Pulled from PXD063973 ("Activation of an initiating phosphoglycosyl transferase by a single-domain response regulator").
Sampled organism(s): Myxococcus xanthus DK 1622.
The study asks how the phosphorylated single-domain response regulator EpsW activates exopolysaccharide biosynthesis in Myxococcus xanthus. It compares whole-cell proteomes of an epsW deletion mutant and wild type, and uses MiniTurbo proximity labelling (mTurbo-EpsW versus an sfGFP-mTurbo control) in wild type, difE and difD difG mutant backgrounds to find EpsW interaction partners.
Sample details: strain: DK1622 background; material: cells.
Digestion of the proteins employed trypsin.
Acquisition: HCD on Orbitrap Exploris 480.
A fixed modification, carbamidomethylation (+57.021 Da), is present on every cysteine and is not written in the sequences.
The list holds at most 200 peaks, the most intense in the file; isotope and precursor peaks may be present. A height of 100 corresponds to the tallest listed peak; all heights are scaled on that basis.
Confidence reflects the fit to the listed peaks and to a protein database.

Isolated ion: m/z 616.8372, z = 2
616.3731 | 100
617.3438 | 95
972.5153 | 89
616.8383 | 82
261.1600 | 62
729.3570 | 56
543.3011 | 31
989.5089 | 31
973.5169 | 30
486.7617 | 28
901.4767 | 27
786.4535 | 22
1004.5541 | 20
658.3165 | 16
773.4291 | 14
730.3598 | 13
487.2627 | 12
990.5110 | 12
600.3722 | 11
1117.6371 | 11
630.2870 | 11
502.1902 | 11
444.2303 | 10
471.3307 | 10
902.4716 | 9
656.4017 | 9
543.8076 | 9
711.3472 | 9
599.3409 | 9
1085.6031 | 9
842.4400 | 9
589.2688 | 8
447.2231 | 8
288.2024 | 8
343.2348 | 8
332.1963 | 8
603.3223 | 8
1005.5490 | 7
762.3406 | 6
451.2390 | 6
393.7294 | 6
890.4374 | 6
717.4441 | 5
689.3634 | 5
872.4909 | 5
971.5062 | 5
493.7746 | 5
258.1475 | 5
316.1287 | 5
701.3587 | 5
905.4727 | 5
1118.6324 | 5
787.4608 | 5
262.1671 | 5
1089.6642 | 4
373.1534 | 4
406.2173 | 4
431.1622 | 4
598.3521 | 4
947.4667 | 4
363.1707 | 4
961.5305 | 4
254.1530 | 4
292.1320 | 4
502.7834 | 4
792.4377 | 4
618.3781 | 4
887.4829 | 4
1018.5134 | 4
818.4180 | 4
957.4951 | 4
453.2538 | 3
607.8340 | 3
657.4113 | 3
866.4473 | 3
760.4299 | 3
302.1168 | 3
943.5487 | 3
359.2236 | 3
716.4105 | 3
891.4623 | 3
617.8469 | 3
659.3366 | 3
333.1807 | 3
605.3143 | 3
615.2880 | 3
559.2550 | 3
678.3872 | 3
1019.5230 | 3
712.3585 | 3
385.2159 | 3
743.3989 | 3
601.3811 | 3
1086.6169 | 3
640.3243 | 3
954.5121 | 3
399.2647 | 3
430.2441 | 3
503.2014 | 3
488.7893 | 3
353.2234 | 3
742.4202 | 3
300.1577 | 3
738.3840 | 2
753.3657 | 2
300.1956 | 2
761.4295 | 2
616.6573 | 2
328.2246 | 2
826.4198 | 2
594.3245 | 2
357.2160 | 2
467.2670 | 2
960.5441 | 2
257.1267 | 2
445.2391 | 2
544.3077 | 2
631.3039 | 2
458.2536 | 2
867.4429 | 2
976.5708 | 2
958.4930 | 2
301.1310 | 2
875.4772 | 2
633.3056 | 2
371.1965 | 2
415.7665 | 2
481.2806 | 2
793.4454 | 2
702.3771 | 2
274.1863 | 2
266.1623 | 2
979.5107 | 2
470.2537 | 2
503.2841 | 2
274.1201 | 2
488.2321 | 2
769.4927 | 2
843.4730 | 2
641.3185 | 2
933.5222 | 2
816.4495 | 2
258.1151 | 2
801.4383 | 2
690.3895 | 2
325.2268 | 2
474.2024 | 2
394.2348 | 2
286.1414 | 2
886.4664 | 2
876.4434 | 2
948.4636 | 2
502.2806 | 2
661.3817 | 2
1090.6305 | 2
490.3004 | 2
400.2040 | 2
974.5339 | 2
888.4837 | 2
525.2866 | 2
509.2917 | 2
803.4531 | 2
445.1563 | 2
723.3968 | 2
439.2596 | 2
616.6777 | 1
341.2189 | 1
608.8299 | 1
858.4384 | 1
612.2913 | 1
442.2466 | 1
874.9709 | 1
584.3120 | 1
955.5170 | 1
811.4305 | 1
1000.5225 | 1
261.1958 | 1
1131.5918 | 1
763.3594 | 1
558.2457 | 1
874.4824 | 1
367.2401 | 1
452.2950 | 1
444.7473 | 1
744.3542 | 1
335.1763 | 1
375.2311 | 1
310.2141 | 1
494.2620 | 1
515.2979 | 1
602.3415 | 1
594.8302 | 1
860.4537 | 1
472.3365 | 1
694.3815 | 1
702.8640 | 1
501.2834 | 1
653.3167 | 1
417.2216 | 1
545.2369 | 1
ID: FLADWEKVPK (99%)
PTMs: none
Molecular formula: C60H89N13O15
Precursor error: -0.2 ppm
Share of listed intensity explained: 50%
Cleavages seen: 8 of 9
Protein match: Probable transaldolase (tal, Q1CZW4)
Observed mass: 1231.660 Da
Residues whose order the peaks leave open: P9-K10
Annotation:
343.2348 y3
471.3307 y4
600.3722 y5
786.4535 y6
393.7294 y6 2+
901.4767 y7
451.2390 y7 2+
972.5153 y8
486.7617 y8 2+
1085.6031 y9
543.3011 y9 2+
261.1600 b2
332.1963 b3
447.2231 b4
633.3056 b5
762.3406 b6
890.4374 b7
989.5089 b8
385.2159 y6-NH3 2+
954.5121 y8-H2O
971.5062 b8-H2O
607.8340 parent-H2O 2+
616.8383 parent 2+
258.1475 internal EK
300.1577 internal LAD
316.1287 internal WE
357.2160 internal EKV
373.1534 internal ADW
502.1902 internal ADWE
559.2550 internal DWEK
394.2348 y6 2+ 13C
472.3365 y4 13C
487.2627 y8 2+ 13C
543.8076 y9 2+ 13C
544.3077 y9 2+ 13C2
601.3811 y5 13C
617.3438 parent 2+ 13C
617.8469 parent 2+ 13C2
787.4608 y6 13C
955.5170 y8-H2O 13C
973.5169 y8 13C
990.5110 b8 13C
Further peaks fit a co-eluting peptide: KHPGVVVIAEESTAWPK, charge 3, m/z 616.67; its peaks: b2 266.1623, y3 430.2441, y4 501.2834, y6 689.3634, b7 717.4441